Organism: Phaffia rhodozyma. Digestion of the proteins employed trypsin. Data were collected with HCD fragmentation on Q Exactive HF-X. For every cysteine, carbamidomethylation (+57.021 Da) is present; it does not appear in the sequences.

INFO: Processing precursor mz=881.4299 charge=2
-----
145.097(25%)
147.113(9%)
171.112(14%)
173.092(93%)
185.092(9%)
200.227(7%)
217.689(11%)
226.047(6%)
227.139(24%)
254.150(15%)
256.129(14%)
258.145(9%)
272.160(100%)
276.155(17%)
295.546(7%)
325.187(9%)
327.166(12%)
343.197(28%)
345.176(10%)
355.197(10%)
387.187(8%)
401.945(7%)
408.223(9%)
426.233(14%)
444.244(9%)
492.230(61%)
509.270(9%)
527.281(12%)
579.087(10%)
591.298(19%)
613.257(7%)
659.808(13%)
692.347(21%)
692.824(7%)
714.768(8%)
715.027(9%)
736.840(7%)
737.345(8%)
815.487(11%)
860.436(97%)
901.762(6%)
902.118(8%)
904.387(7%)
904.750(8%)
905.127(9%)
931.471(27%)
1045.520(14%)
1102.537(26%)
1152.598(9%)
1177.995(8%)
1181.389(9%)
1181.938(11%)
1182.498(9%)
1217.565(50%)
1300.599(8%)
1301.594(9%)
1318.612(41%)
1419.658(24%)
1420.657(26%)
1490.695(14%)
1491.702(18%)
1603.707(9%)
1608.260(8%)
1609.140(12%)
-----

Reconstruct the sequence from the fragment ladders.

The 2+ precursor ion, m/z 881.4299, has neutral mass 1760.845 Da.

y ions: C-terminus first, starting mass water plus a proton (19.018):
y1 147.113: +128.095 = K
y2 276.155: +129.042 = E
y4 492.230: +216.075 = tentatively D + T, or E + S, order unknown
y5 591.298: +99.068 = V
y6 692.347: +101.049 = T
y8 860.436: +168.089 = tentatively A + P, order unknown
y9 931.471: +71.035 = A
y10 1045.520: +114.049 = N
y11 1102.537: +57.017 = G
y12 1217.565: +115.028 = maybe D
y13 1318.612: +101.047 = T
y14 1419.658: +101.046 = T
y15 1490.695: +71.037 = A
From: last y ion; to: whole peptide (MH+); difference: 271.16 = an open gap

With a proton (1.007) as the starting point, the b ladder from the N-terminus reads:
b2 173.092: +172.085 = tentatively A + T, order unknown
b3 272.160: +99.068 = V
b4 343.197: +71.037 = A
b5 444.244: +101.047 = T

From these steps alone: <gap 172.085>VATT<gap 115.028>GNA<gap 168.089>TV<gap 216.075>EK.

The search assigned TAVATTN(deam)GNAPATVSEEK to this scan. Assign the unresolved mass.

TA accounts for the 172.085 gap (calc. 172.085).
N(deam) accounts for the 115.028 gap (calc. 115.027).
PA accounts for the 168.089 gap (calc. 168.090).
SE accounts for the 216.075 gap (calc. 216.075).
Whole peptide: calculated 1760.843 Da, measured 1760.845.

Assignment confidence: 0.99
Fragment assignments: 145.10: a(2); 147.11: y(1); 171.11: internal-AV; 173.09: b(2); 254.15: b(3)-H2O; 258.15: y(2)-H2O; 272.16: b(3); 276.16: y(2); 325.19: b(4)-H2O; 343.20: b(4); 387.19: y(3)-H2O; 426.23: b(5)-H2O; 444.24: b(5); 492.23: y(4); 527.28: b(6)-H2O; 591.30: y(5); 659.81: y(13)++; 692.35: y(6); 736.84: y(15)-H2O++; 737.35: y(15)-NH3++; 860.44: y(8); 931.47: y(9); 1045.52: y(10); 1102.54: y(11); 1217.57: y(12); 1300.60: y(13)-H2O; 1301.59: y(13)-NH3; 1318.61: y(13); 1419.66: y(14); 1420.66: y(14) M+1; 1490.70: y(15); 1491.70: y(15) M+1